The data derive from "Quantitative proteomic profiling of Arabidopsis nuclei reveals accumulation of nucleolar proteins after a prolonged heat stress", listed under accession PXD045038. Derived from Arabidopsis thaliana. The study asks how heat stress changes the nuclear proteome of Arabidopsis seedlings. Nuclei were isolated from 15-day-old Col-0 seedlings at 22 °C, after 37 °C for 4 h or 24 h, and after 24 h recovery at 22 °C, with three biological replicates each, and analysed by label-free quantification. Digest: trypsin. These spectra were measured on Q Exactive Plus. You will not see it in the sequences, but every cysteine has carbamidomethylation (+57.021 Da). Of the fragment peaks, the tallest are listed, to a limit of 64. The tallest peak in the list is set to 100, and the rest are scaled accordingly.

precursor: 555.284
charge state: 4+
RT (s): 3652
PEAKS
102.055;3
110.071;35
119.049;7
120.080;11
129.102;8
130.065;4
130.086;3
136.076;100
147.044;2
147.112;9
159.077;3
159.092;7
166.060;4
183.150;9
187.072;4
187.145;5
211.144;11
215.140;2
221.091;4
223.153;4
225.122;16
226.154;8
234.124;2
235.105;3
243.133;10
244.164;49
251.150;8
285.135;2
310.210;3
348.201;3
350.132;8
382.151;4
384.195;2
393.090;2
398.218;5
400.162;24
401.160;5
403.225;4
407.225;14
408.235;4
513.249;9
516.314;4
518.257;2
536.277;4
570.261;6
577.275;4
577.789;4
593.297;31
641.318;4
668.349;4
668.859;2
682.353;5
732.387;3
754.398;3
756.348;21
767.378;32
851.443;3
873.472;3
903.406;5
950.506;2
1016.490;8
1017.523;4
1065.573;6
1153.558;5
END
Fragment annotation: y1 +K at 147.112 | y2 +P at 244.164 | y3 +Y at 407.225 | y4 +E at 536.277 | y5 +G at 593.297 | y9 at 1065.573 | b3 +DFH at 400.162 | b4 +I at 513.249 | b5 +G at 570.261 | b6 +W at 756.348 | b7 +F at 903.406 | b8 +I at 1016.490 | b9 +H at 1153.558 | b9^2 at 577.275 | b11^2 +PL at 682.353 | y1-H2O at 129.102 | y1-NH3 at 130.086 | y2-H2O at 226.154 | y4-H2O at 518.257 | y8-H2O at 950.506 | b3-H2O at 382.151 | a2 at 235.105 | int(GE-CO) at 159.077 | int(PL-CO) at 183.150 | int(GE) at 187.072 | int(PL) at 211.144 | int(YG) at 221.091 | int(HI-CO) at 223.153 | int(HI) at 251.150 | int(FH) at 285.135 | int(PLV) at 310.210 | int(IHP) at 348.201 | int(YGE) at 350.132 | int(FHI) at 398.218 | E immonium at 102.055 | H immonium at 110.071 | F immonium at 120.080 | Y immonium at 136.076 | W immonium at 159.092
Interpretation: DFHIGWFIHPLVYGEYPK
Match confidence: 99%
Could also be: nothing close
Mods: none
Elemental formula: C111H148N24O25
Neutral mass: 2217.107 Da